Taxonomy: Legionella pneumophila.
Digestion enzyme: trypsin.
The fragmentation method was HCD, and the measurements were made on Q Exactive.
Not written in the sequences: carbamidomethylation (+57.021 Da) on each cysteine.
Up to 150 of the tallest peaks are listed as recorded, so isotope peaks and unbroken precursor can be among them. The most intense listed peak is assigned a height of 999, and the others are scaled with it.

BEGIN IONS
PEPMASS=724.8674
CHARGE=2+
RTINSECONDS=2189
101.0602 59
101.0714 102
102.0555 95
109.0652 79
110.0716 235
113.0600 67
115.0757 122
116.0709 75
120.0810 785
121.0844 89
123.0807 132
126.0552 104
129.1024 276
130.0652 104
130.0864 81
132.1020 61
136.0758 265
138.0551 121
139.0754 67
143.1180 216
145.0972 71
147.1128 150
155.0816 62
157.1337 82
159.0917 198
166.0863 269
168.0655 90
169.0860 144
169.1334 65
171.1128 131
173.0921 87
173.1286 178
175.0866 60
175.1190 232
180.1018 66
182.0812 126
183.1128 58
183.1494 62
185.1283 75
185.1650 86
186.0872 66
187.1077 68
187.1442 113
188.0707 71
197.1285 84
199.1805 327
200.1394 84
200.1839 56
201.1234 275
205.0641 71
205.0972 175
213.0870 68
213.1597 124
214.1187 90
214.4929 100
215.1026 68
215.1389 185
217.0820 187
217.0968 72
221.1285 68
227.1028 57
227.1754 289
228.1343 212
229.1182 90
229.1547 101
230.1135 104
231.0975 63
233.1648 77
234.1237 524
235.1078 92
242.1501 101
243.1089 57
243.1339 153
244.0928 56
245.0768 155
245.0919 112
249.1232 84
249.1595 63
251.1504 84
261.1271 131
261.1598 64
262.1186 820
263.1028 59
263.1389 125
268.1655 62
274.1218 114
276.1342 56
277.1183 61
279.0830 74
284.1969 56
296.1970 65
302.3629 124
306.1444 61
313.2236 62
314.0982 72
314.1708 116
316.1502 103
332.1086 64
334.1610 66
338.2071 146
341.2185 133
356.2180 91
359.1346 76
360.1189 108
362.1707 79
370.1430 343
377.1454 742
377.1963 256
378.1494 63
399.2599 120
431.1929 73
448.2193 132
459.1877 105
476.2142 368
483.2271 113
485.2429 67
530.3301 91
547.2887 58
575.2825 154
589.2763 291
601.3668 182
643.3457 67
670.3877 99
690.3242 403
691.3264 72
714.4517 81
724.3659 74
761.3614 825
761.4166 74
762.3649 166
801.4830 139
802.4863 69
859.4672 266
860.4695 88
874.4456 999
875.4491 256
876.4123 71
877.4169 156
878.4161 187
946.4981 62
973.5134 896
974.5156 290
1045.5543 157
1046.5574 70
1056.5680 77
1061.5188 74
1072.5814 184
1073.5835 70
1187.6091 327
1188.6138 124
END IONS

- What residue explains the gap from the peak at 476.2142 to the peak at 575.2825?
  The separation is 99.0683, consistent with valine (V) at residue mass 99.0684.

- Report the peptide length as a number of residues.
  The peptide has 13 residues.

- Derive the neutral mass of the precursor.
  1447.720 Da, found by subtracting 1.00728 from the m/z and multiplying the difference by 2.

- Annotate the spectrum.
  y1 175.12
y3 377.20
y5 589.28
y6 690.32
y7 761.36
y8 874.45
y9 973.51
y10 1072.58
y11 1187.61
b2 262.12
b3 377.15
b4 476.21
b5 575.28
b2-NH3 245.09
b3-H2O 359.13
b3-NH3 360.12
b4-NH3 459.19
a2 234.12
a4 448.22
a5 547.29
int AT-CO 145.10
int AT-H2O 155.08
int IA-CO 157.13
int AT 173.09
int IA 185.13
int VI-CO 185.17
int DV-CO 187.11
int PD 213.09
int VI 213.16
int DV 215.10
int FD-CO 235.11
int FD 263.10
int VIA 284.20
int DVV 314.17
int FDV 362.17
imm. F 120.08
imm. F isotope 121.08
b3 isotope 378.15
y6 isotope 691.33
y7 isotope 762.36
y8 isotope 875.45
y9 isotope 974.52
y10 isotope 1073.58
y11 isotope 1188.61

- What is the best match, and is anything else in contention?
  NFDVVIATPDAMR
Estimated probability: 99%
Also possible: none found

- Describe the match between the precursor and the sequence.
  The deviation from the calculated m/z of 724.8638 is +5.0 ppm.

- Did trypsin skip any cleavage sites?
  Missed cleavages: none.

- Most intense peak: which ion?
  For m/z 874.4456, the assignment is y8: the last 8 residues (IATPDAMR), charge 1+.